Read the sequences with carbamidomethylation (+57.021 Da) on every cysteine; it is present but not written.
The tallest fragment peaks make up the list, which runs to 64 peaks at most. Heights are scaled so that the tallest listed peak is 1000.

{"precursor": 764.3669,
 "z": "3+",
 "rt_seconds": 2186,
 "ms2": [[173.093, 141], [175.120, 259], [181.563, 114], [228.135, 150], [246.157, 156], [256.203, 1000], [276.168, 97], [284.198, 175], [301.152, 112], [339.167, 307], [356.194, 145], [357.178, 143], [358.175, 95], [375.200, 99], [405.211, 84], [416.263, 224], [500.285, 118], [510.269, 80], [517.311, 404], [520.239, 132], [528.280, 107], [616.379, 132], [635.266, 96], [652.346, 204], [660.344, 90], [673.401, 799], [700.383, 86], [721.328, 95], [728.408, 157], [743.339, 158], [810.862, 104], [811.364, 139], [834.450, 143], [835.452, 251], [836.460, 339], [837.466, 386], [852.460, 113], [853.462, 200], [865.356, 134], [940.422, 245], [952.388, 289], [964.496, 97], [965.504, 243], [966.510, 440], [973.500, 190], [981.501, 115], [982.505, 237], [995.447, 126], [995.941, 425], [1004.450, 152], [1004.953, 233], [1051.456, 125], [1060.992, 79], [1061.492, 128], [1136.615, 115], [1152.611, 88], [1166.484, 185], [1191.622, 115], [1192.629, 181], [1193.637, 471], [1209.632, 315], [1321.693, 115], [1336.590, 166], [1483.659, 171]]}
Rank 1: K[Acetyl]IQSATHFK[Acetyl]DVSTEDDETR, probability 90%
Modifications: acetylation on K1 and acetylation on K9
Error: +3.3 ppm
Share of listed intensity explained: 36%
Bonds covered: 15 of 18
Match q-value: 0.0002
Source protein: Vacuolar protein sorting-associated protein 4 (VPS4, P52917)
Location: 353-371
Species: Saccharomyces cerevisiae
Order not shown by the fragments: S4-T6, T13-E14
Explained peaks:
  175.120 y1
  256.203 a2
  276.168 y2
  284.198 b2
  405.211 y3
  520.239 y4
  635.266 y5
  810.862 y13^2
  811.364 y13^2 iso1
  865.356 y7
  940.422 y16^2
  952.388 y8
  995.447 y17-H2O^2
  995.941 y17-NH3^2
  1004.450 y17^2
  1004.953 y17^2 iso1
  1051.456 y9
  1060.992 y18^2
  1061.492 y18^2 iso1
  1166.484 y10
  1321.693 b11-H2O
  1336.590 y11
  1483.659 y12

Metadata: The biological source of the sample is Saccharomyces cerevisiae. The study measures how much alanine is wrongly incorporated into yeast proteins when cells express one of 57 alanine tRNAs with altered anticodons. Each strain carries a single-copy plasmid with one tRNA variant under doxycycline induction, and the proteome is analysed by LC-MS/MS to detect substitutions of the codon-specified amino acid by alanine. Recorded for this sample: material: cells; medium: medium lacking leucine and uracil. Proteins were cut into peptides with trypsin. Instrument and fragmentation method: Orbitrap Eclipse, HCD.